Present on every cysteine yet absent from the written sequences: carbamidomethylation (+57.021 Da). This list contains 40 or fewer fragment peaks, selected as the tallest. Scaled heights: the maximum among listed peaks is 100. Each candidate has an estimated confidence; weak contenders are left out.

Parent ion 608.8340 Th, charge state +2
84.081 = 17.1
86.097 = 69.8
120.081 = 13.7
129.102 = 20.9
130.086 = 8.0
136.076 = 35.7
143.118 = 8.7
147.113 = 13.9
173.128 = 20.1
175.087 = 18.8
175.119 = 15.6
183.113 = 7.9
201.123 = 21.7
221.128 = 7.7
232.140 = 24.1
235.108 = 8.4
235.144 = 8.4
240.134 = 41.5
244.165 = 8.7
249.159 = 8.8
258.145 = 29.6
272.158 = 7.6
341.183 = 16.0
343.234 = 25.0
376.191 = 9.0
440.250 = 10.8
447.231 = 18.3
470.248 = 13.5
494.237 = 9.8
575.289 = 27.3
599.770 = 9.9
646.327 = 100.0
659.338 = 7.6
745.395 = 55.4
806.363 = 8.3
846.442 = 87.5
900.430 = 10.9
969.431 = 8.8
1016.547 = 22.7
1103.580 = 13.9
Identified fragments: y6+ = 646.327, y8+ = 846.442, imm L/I = 86.097, y7+ = 745.395, b3-H2O+ = 240.134, b3+ = 258.145, y5+ = 575.289, y10+ = 1016.547, b2+ = 201.123, a2+ = 173.128, y4+ = 447.231, y1+ = 175.119, y11+ = 1103.580, y3+ = 376.191, b2-H2O+ = 183.113, internal GLT = 272.158
Likeliest peptide: LSGLTVAQANSR
Est. probability: 99%
Alternatives: -
Mods: none; Elemental formula: C50H89N17O18; Calculated monoisotopic mass: 1215.6571 Da; Mass error: -3.0 ppm; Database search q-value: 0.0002; Protein's organism: Segatella baroniae

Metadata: Biological source: Segatella baroniae B14. Sample details: strain: B14; material: cells; medium: M2-B. Cleavage enzyme: trypsin. MS2 spectra: HCD, acquired on Q Exactive HF.